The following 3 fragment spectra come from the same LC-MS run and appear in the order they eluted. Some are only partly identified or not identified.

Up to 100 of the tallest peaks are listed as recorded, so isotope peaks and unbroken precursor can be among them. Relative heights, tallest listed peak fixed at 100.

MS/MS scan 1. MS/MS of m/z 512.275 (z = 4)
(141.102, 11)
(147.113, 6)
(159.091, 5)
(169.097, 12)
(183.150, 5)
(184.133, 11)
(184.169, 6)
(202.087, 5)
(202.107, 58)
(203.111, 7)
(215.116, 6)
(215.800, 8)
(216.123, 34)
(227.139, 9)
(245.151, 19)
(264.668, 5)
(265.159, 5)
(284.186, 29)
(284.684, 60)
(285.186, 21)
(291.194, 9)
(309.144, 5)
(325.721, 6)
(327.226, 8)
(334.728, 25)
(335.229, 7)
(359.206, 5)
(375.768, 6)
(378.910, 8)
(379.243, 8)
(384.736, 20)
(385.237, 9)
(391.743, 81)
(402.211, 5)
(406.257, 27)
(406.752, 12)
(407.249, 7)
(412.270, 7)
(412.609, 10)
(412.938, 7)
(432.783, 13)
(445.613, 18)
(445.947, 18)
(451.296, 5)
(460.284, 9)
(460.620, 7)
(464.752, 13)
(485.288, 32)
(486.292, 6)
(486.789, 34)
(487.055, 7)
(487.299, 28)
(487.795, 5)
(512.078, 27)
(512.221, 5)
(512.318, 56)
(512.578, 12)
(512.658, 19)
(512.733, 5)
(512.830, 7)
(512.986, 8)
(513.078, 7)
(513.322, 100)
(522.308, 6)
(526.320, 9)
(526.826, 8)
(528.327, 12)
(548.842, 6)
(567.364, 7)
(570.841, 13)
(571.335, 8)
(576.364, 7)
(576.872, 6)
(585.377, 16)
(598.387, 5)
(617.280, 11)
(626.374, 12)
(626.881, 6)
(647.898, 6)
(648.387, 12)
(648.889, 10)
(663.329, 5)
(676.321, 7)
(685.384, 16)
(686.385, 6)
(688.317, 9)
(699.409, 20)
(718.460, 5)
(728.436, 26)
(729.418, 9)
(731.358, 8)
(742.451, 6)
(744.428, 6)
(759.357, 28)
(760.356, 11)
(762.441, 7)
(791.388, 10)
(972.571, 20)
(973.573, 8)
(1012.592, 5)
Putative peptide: C[Carbamidomethyl]RVNSAAFPAPIE[Carbamidomethyl]KTISK (0.35); or none of these (0.65)
Ions assigned: 147.113: y1, 309.144: b5^2, 486.789: y8^2, 522.308: y9^2, 570.841: y10^2, 576.364: y5, 617.280: b5, 688.317: b6, 731.358: a7, 744.428: y6-18, 759.357: b7, 760.356: b7 iso1, 762.441: y6, 791.388: b14-17^2, 972.571: y8, 973.573: y8 iso1

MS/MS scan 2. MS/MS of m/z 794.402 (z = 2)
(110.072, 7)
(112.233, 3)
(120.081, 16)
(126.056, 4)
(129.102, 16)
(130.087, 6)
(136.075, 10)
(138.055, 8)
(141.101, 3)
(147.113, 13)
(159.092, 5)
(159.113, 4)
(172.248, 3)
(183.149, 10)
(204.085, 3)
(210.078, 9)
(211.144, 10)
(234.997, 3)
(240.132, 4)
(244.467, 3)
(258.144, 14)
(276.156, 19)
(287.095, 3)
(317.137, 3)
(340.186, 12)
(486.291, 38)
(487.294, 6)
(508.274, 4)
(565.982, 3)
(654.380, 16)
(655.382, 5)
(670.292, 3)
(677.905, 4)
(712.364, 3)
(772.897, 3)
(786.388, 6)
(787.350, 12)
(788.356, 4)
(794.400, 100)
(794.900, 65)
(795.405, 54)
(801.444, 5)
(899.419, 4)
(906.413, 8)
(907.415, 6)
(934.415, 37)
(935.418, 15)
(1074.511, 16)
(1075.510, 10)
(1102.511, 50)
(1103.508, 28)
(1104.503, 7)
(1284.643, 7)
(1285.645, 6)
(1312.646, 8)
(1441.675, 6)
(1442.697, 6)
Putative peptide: C[Carbamidomethyl]RVNS[Formyl]AAFPAPIEK (0.35); or none of these (0.65)
Ions assigned: 120.081: imm(F), 129.102: y1-18, 130.087: y1-17, 147.113: y1, 183.149: internal-PI-28, 211.144: internal-PI, 258.144: y2-18, 276.156: y2, 317.137: b2, 340.186: internal-PIE, 486.291: y4, 487.294: y4 iso1, 508.274: internal-PAPIE, 654.380: y6, 655.382: y6 iso1, 787.350: b7, 788.356: b7 iso1, 794.400: prec^2, 794.900: prec^2 iso1, 795.405: prec^2 iso2, 801.444: y7, 934.415: b8, 935.418: b8 iso1, 1074.511: a10, 1075.510: a10 iso1, 1102.511: b10, 1103.508: b10 iso1, 1104.503: b10 iso2, 1284.643: a12, 1285.645: a12 iso1, 1312.646: b12, 1441.675: b13

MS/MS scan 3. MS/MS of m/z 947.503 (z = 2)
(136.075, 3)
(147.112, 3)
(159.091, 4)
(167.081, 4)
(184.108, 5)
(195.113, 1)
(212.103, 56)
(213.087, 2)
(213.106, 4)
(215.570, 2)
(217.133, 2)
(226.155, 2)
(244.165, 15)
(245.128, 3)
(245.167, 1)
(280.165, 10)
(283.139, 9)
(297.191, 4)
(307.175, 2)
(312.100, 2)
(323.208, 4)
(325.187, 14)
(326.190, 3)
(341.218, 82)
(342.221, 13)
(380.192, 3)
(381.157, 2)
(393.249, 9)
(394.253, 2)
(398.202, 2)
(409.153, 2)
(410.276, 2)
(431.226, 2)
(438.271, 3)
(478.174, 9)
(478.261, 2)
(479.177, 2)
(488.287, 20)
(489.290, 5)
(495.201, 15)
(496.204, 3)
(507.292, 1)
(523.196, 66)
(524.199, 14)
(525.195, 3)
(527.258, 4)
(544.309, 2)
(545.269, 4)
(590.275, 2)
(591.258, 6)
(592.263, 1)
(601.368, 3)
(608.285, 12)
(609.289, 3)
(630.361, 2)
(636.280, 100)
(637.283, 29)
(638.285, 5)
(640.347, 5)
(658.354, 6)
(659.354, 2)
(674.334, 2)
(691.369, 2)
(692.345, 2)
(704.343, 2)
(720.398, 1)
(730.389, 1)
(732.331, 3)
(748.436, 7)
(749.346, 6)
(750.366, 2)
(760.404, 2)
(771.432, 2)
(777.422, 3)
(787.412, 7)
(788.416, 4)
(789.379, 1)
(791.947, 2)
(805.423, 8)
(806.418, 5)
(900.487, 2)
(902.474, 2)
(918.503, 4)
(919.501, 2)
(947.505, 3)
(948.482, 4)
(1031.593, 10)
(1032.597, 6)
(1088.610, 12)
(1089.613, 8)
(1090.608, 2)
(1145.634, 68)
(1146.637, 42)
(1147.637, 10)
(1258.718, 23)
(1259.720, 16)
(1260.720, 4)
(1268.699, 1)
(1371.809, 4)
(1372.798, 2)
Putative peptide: C[Pyro-carbamidomethyl]PAPNLLGGPSVFIFPPK (0.75); or none of these (0.25)
Ions assigned: 147.112: y1, 184.108: internal-PN-28, 195.113: internal-PP, 212.103: internal-PN, 213.106: internal-PN iso1, 217.133: internal-FP-28, 226.155: y2-18, 244.165: y2, 245.128: internal-FP, 245.167: y2 iso1, 283.139: internal-APN, 312.100: b3, 323.208: y3-18, 325.187: internal-PNL, 326.190: internal-PNL iso1, 341.218: y3, 342.221: y3 iso1, 380.192: internal-PAPN, 381.157: a4, 409.153: b4, 431.226: internal-PSVF, 438.271: internal-PNLL, 488.287: y4, 489.290: y4 iso1, 495.201: a5, 496.204: a5 iso1, 507.292: y9-18^2, 523.196: b5, 524.199: b5 iso1, 544.309: internal-PSVFI, 601.368: y5, 608.285: a6, 609.289: a6 iso1, 636.280: b6, 637.283: b6 iso1, 638.285: b6 iso2, 732.331: b7-17, 748.436: y6, 791.947: y15^2, 947.505: prec^2, 1031.593: y9, 1032.597: y9 iso1, 1088.610: y10, 1089.613: y10 iso1, 1090.608: y10 iso2, 1145.634: y11, 1146.637: y11 iso1, 1147.637: y11 iso2, 1258.718: y12, 1259.720: y12 iso1, 1260.720: y12 iso2, 1371.809: y13

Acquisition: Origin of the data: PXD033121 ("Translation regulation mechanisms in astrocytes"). Species: Mus musculus. The peptides result from digestion with trypsin. Fragmentation by HCD; spectra measured on Q Exactive HF.